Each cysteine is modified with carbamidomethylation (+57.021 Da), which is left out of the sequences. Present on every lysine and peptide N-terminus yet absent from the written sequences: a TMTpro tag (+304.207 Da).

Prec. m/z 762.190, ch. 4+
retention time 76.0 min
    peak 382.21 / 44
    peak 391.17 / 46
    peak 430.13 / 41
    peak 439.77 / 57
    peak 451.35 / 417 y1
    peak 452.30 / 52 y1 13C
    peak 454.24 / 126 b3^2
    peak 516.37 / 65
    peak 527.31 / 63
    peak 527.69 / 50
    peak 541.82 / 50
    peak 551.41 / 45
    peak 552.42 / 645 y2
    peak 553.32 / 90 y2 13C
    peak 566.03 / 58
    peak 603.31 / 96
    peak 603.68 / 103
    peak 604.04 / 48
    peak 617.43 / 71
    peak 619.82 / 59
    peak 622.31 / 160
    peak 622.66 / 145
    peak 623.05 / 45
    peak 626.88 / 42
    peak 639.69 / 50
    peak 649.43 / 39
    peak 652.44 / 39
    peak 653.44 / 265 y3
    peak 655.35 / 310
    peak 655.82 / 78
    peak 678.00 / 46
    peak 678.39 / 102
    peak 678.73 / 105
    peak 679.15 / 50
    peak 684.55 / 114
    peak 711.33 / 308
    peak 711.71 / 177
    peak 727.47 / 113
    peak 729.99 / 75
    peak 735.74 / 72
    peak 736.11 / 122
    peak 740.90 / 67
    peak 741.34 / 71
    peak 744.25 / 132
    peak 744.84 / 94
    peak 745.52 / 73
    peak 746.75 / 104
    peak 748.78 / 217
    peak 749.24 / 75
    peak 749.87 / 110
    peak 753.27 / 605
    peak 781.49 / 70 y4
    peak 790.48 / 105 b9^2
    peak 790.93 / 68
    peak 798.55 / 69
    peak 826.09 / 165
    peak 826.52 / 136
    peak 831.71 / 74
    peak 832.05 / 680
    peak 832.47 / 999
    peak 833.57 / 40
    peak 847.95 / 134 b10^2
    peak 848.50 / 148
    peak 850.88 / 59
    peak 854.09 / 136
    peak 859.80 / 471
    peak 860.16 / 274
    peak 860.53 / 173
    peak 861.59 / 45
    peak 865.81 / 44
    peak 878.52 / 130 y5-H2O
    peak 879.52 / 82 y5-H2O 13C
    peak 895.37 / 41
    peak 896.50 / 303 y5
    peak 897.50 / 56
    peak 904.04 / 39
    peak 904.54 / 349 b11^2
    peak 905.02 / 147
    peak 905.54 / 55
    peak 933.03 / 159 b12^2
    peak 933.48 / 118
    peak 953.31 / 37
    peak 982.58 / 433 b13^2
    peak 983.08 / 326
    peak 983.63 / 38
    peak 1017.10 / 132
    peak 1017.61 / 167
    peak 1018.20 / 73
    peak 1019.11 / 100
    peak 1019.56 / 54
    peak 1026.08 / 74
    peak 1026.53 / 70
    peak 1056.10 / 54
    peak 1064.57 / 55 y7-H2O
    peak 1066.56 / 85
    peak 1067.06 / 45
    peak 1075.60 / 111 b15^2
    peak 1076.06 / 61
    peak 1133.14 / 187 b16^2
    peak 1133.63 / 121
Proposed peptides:
- VAKPTFNNVDIGVSVDQTTK [secure]
PTMs: only the fixed ones | Formula: C117[13C]21H228N28[15N]6O41 | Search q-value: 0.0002 | Protein's organism: Streptomyces formicae | Precursor neutral mass: 3044.731 Da

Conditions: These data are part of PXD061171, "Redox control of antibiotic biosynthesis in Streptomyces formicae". In terms of species, the sample is from Streptomyces formicae. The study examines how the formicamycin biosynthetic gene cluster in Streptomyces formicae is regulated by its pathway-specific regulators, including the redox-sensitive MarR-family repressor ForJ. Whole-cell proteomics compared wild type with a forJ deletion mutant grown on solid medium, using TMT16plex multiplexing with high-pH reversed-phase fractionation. Recorded for this sample: material: whole-cell biomass; medium: SFM agar; time: 5 days growth. Digestion protease: trypsin. Fragment spectra were generated by CID and measured on Orbitrap Eclipse. Fragments were measured at unit resolution, so match them within 0.5 m/z.